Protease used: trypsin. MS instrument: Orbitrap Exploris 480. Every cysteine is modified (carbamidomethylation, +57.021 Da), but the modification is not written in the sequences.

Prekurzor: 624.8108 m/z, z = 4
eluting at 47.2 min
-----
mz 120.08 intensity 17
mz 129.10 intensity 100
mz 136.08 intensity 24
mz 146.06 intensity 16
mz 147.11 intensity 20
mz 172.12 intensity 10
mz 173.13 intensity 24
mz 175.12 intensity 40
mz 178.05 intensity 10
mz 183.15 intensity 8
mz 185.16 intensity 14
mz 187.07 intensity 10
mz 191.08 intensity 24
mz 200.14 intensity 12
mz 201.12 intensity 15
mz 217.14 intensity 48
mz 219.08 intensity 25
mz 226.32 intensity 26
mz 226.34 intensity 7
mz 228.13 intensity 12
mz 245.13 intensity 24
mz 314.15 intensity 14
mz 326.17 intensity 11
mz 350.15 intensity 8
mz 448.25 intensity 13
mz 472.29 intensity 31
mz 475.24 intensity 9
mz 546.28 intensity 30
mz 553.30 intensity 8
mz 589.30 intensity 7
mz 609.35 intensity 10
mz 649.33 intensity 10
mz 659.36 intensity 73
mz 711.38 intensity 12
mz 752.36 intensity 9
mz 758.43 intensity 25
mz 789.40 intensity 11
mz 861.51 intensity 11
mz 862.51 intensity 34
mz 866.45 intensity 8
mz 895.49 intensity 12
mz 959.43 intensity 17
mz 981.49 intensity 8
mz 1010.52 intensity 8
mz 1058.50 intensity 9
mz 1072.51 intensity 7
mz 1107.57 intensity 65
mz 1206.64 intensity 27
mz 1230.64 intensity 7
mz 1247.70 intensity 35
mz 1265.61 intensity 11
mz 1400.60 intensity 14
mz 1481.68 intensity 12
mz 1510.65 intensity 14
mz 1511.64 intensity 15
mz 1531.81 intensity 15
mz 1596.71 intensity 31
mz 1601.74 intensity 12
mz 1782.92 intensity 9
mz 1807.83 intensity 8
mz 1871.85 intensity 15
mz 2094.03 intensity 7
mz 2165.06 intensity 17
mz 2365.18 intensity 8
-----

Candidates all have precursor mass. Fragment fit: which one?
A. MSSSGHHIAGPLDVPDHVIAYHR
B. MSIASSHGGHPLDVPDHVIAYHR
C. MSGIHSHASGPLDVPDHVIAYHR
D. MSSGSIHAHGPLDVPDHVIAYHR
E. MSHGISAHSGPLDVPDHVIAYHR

Answer B: MSIASSHGGHPLDVPDHVIAYHR. b and y ion matches: 14 for A, 17 for B, 14 for C, 14 for D and 14 for E.

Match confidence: very strong, 99%
Peak assignments: 175.12 [y(1)], 475.24 [y(3)], 546.28 [y(4)], 659.36 [y(5)], 758.43 [y(6)], 895.49 [y(7)], 448.25 [y(7) 2+], 1010.52 [y(8)], 1107.57 [y(9)], 1206.64 [y(10)], 1531.81 [y(13)], 1782.92 [y(16)], 2094.03 [y(19)], 2165.06 [y(20)], 2365.18 [y(22)], 219.08 [b(2)], 1601.74 [b(16)], 314.15 [b(3)-H2O], 191.08 [a(2)], 326.17 [internal PLD], 350.15 [internal PDH], 136.08 [immonium Y]